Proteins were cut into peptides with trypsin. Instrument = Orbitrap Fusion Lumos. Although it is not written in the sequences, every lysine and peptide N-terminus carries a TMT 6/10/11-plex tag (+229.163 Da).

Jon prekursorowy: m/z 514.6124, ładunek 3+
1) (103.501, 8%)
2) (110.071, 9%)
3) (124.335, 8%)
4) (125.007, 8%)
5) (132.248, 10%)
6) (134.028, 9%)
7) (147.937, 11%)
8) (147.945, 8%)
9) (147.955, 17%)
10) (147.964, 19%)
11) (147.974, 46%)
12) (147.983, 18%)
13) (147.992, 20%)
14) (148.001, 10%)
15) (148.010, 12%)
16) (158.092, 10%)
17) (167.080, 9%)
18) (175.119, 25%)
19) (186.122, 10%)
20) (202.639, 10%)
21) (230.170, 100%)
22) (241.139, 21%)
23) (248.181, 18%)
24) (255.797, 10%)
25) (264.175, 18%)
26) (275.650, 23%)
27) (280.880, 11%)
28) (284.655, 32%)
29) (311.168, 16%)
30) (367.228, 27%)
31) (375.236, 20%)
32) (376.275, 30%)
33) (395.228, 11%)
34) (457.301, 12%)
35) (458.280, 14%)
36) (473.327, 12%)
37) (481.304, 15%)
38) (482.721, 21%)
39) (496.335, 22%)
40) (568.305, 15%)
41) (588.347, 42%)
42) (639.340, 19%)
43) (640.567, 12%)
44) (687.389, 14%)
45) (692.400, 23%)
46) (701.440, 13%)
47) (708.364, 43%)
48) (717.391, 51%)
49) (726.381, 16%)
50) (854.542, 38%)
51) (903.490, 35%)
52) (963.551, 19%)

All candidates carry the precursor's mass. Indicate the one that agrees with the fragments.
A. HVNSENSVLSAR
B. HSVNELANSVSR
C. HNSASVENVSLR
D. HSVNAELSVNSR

It is C, HNSASVENVSLR. How many b and y ions match? 2 for A, 2 for B, 11 for C and 2 for D.

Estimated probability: 0.99
Peaks accounted for: 175.12 (y1) | 375.24 (y3) | 588.35 (y5) | 717.39 (y6) | 903.49 (y8) | 367.23 (b1) | 241.14 (b2++) | 568.31 (b3) | 284.66 (b3++) | 639.34 (b4) | 726.38 (b5) | 158.09 (y1-NH3) | 275.65 (b3-H2O++) | 311.17 (b4-H2O++) | 708.36 (b5-H2O) | 110.07 (imm H) | 230.17 (intact tag)